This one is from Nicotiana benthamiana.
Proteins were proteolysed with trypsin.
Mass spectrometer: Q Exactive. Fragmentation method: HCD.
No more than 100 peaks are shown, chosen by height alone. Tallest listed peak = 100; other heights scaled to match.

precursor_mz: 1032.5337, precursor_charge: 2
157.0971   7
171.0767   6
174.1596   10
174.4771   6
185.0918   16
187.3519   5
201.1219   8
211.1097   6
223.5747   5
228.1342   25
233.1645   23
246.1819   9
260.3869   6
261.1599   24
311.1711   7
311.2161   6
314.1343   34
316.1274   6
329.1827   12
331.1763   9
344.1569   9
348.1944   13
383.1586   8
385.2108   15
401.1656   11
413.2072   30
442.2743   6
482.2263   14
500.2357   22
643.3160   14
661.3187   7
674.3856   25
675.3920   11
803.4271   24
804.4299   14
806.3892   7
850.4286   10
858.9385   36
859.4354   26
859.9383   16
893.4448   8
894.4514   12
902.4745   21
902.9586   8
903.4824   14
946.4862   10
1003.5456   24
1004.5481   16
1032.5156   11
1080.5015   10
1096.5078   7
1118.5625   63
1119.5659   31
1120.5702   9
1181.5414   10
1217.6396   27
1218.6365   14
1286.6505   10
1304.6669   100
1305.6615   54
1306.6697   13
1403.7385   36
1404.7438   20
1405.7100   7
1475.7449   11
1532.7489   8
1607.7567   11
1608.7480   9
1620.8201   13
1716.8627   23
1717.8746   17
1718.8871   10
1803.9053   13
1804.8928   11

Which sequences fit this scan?
FLSPSEVSVDTVEGGNTVVK - almost certain, 99%

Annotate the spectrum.
y2+ +VK: 246.1819
y7+: 674.3856
y8+ +E: 803.4271
y10+ +TV: 1003.5456
y11+ +D: 1118.5625
y12+ +V: 1217.6396
y13+ +S: 1304.6669
y14+ +V: 1403.7385
y17+ +PSE: 1716.8627
y17++: 858.9385
y18+ +S: 1803.9053
b2+ +FL: 261.1599
b3+ +S: 348.1944
b6+ +PSE: 661.3187
b9+ +VSV: 946.4862
y13-H2O+: 1286.6505
y17-NH3++: 850.4286
y18-H2O++: 893.4448
b6-H2O+: 643.3160
a2+: 233.1645
internal-SP-CO: 157.0971
internal-SP: 185.0918
internal-LS: 201.1219
internal-PSE: 314.1343
internal-LSPS: 385.2108
internal-SPSE: 401.1656
internal-PSEV: 413.2072
internal-PSEVS: 500.2357
y7+ isotope: 675.3920
y8+ isotope: 804.4299
y17++ isotope: 859.4354
y17++ 2nd isotope: 859.9383
y10+ isotope: 1004.5481
y11+ isotope: 1119.5659
y11+ 2nd isotope: 1120.5702
y12+ isotope: 1218.6365
y13+ isotope: 1305.6615
y13+ 2nd isotope: 1306.6697
y14+ isotope: 1404.7438
y17+ isotope: 1717.8746
y17+ 2nd isotope: 1718.8871

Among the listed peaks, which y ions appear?
y2, y7, y8, y10, y11, y12, y13, y14, y17 and y18.

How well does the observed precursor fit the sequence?
That is an error of +5.1 ppm, since the calculated m/z is 1032.5284.